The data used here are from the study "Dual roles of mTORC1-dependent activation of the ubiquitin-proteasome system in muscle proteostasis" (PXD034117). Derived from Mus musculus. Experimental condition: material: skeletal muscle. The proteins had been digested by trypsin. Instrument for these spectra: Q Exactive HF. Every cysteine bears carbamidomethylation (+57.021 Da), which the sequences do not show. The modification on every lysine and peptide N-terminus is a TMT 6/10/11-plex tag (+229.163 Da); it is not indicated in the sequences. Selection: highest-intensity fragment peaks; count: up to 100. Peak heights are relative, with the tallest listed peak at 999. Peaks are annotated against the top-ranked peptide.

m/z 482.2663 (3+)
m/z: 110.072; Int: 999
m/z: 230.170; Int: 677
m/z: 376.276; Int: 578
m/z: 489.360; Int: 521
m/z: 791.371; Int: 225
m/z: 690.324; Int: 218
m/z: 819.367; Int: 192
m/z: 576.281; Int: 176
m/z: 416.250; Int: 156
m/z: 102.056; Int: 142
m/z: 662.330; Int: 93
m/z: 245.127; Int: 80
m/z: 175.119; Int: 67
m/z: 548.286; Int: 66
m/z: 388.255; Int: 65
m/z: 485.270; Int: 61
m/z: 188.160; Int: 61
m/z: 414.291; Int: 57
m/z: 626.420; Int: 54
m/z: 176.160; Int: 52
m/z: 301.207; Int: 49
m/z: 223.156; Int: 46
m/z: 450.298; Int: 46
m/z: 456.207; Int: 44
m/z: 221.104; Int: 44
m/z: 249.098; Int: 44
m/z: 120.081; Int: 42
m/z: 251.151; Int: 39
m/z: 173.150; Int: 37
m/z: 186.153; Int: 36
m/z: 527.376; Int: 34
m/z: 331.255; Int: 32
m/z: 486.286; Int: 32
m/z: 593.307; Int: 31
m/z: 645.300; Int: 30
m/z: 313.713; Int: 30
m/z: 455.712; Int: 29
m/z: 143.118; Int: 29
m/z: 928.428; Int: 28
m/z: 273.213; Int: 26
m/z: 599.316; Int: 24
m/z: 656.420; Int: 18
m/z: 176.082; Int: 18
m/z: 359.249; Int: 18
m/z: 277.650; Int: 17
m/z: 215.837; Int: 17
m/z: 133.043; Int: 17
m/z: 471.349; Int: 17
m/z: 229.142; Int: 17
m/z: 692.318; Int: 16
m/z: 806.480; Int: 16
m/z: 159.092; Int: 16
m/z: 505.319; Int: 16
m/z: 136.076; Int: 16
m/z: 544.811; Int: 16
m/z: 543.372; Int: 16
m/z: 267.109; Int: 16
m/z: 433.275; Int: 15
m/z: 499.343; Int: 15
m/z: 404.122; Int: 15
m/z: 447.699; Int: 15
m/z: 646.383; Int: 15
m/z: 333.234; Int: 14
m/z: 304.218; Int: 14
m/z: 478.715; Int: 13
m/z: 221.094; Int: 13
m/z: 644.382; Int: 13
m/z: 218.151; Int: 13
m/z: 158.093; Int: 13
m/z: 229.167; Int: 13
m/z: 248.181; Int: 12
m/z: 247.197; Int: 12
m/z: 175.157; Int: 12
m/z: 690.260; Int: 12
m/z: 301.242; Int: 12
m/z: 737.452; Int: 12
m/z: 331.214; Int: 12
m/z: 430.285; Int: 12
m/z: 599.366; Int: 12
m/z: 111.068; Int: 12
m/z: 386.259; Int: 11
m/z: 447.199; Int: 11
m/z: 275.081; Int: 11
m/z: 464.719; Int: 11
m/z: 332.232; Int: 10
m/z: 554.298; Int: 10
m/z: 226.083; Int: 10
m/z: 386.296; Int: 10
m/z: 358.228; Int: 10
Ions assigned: [(376.276, "y1 +K"), (489.360, "y2 +L"), (626.420, "y3 +H"), (313.713, "y3++"), (416.250, "b1 +W"), (576.281, "b2 +C"), (690.324, "b3 +N"), (819.367, "b4 +E"), (478.715, "b5++ +H"), (359.249, "y1-NH3"), (471.349, "y2-H2O"), (737.452, "y4-H2O"), (388.255, "a1"), (548.286, "a2"), (662.330, "a3"), (791.371, "a4"), (223.156, "int. HL-CO"), (249.098, "int. EH-H2O"), (251.151, "int. HL"), (267.109, "int. EH"), (275.081, "int. CN"), (404.122, "int. CNE"), (102.056, "Imm-E"), (110.072, "Imm-H"), (133.043, "Imm-C(cam)"), (159.092, "Imm-W"), (230.170, "cleaved tag")]
Putative peptide: WCNEHLK
Chance of being right: 99%
Matched intensity: 75% | Cleavages seen: 6 of 6 | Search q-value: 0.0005 | Neutral mass: 1443.777 Da | Order not shown by the fragments: none